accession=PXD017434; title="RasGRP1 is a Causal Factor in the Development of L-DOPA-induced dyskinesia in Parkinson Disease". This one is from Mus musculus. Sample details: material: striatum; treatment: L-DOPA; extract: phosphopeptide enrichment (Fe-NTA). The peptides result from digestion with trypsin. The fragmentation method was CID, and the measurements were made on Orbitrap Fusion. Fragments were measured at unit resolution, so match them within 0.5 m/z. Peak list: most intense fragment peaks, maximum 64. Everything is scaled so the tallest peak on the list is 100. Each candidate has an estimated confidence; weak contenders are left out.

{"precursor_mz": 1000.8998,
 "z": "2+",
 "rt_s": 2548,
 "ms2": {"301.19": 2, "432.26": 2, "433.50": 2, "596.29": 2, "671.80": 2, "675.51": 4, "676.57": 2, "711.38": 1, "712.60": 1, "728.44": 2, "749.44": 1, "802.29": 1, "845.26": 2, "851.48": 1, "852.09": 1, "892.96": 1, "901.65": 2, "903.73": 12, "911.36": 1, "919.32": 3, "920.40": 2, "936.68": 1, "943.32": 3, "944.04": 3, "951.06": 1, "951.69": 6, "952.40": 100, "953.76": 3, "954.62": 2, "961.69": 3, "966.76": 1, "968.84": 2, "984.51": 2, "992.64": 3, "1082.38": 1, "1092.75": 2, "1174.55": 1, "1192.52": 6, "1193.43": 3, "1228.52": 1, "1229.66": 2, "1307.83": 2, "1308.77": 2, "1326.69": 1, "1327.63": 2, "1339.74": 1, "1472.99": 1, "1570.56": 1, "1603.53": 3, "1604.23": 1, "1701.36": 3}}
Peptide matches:
#1 [TMT6plex]-APES[Phospho]DTGDEDQDQER (high, 90%)
#2 [TMT6plex]-APESDT[Phospho]GDEDQDQER (very low, 10%)
Precursor error: +0.2 ppm
Bonds covered: 5 of 14
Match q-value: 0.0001
Precursor neutral mass: 1999.785 Da
Order not shown by the fragments: E3-D5, T6-D8, E9-D10, Q11-R15
Peak assignments (top candidate):
m/z 301.19: b1
m/z 596.29: b4-H3PO4
m/z 675.51: y5
m/z 676.57: y5 isotope
m/z 711.38: b5-H3PO4
m/z 919.32: y7
m/z 920.40: y7 isotope
m/z 952.40: parent-H3PO4++
m/z 984.51: b8-H3PO4
m/z 1192.52: y10
m/z 1228.52: b10-H3PO4
m/z 1603.53: y13